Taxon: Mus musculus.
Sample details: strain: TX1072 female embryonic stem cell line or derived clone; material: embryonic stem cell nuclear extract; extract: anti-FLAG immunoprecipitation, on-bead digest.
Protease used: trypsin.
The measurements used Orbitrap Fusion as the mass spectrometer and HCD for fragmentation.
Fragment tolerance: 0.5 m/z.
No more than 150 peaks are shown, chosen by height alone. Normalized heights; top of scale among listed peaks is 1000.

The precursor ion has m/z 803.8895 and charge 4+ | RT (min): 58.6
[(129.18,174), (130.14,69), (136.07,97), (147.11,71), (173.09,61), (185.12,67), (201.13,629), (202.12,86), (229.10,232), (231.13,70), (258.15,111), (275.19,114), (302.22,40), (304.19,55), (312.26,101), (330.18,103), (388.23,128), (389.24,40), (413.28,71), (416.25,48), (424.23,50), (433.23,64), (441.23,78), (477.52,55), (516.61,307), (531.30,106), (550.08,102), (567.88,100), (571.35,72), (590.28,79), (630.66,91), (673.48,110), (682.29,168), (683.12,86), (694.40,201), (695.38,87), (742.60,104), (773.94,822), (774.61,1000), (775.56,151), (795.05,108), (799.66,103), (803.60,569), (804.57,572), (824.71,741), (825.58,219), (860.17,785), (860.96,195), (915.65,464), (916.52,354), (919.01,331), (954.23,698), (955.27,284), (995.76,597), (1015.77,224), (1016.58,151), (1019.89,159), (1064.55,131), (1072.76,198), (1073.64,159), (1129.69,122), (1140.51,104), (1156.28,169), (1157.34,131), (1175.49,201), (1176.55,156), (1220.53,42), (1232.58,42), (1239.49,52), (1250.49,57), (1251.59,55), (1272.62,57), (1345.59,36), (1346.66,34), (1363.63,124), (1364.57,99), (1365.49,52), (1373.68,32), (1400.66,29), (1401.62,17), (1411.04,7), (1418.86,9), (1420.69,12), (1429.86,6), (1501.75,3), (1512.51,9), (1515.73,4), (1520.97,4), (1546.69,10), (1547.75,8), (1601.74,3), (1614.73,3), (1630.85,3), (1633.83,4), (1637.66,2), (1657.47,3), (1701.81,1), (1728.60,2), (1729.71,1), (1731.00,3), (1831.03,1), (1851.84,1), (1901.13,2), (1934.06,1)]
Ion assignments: y14^2+ = 773.94 | y16^2+ = 860.17 | y15^2+ = 824.71 | y18^2+ = 954.23 | a2 = 201.13 | y28^3+ = 995.76 | y26^3+ = 919.01 | b2 = 229.10 | b11 = 1175.49 | y1-H2O = 129.18 | y22^2+ = 1156.28 | b13^2+ or y12^2+ = 682.29 | y19^2+ = 1019.89 | b11 M+1 = 1176.55 | y3 = 388.23 | b13 = 1363.63 | y2 = 275.19 | y2-NH3 = 258.15 | precursor-H2O^4+ = 799.66 | b3 = 330.18 | y15^3+ = 550.08 | b3-H2O = 312.26 | b13 M+1 = 1364.57 | b4-H2O = 441.23 | y1 = 147.11 | y23^2+ = 1220.53 | a3 = 302.22 | y3 M+1 = 389.24
ID: DLTESDLKSADMGMATPSSSVERDSTILQK
Confidence: 90%
Precursor error: +2.0 ppm
Share of listed intensity explained: 48%
Bonds covered: 14 of 29
Protein match: Probable helicase senataxin (Setx, A2AKX3)
Residues: 1181-1210
Organism: Mus musculus
Neutral mass: 3211.529 Da
Order not fixed by the main ion series: D1-L2, S5-L7, S9-D11, P17-I27